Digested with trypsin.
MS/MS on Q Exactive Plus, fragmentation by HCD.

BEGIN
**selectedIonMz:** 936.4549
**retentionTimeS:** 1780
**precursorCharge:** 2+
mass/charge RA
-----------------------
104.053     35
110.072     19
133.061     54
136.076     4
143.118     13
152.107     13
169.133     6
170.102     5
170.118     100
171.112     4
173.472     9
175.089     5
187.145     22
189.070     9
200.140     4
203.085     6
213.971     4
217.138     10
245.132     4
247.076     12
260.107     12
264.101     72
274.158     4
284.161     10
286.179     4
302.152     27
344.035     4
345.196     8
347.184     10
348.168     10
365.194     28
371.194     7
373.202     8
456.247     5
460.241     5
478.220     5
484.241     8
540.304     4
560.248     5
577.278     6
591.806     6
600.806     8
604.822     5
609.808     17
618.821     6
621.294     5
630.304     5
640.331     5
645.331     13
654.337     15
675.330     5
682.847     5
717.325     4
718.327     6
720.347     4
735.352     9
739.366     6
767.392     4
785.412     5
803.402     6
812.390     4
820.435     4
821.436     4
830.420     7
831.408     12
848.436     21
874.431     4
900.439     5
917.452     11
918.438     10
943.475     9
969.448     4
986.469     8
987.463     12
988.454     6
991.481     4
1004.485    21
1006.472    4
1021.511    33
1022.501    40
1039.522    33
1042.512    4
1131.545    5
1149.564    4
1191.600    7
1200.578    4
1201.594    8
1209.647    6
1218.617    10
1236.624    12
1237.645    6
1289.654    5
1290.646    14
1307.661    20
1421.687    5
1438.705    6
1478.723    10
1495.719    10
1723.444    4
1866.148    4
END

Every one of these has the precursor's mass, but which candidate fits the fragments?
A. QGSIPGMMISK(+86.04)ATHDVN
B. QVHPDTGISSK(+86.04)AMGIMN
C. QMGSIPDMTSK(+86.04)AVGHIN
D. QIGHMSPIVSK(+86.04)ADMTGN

Answer: B (QVHPDTGISSK(+86.04)AMGIMN). How many b and y ions match? 2 for A, 13 for B, 3 for C and 3 for D.

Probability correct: 0.90
Marked peaks: 133.06 [y_1 +N], 264.10 [y_2 +M], 365.19 [b_3 +QVH], 577.28 [b_5 +PD], 735.35 [b_7 +TG], 848.44 [b_8 +I], 1022.50 [b_10 +SS], 1236.62 [b_11 +K(+86.04)], 618.82 [b_11^2+], 1307.66 [b_12 +A], 654.34 [b_12^2+], 1438.71 [b_13 +M], 1495.72 [b_14 +G], 247.08 [y_2-NH3], 1006.47 [y_9-H2O], 347.18 [b_3-H2O], 348.17 [b_3-NH3], 560.25 [b_5-NH3], 717.33 [b_7-H2O], 718.33 [b_7-NH3], 830.42 [b_8-H2O], 831.41 [b_8-NH3], 917.45 [b_9-H2O], 918.44 [b_9-NH3], 1004.49 [b_10-H2O], 1218.62 [b_11-H2O], 609.81 [b_11-H2O^2+], 1289.65 [b_12-H2O], 1290.65 [b_12-NH3], 645.33 [b_12-H2O^2+], 1421.69 [b_13-NH3], 1478.72 [b_14-NH3], 739.37 [b_14-H2O^2+], 200.14 [a_2], 820.44 [a_8], 143.12 [int GI-CO], 171.11 [int GI], 175.09 [int AM-CO], 189.07 [int MG], 203.09 [int AM], 217.14 [int IM-CO], 245.13 [int IM], 260.11 [int AMG], 286.18 [int K(+86.04)A], 302.15 [int MGI], 460.24 [int SSK(+86.04)A], 484.24 [int PDTGI], 104.05 [imm(M)], 110.07 [imm(H)], 821.44 [a_8 isotope]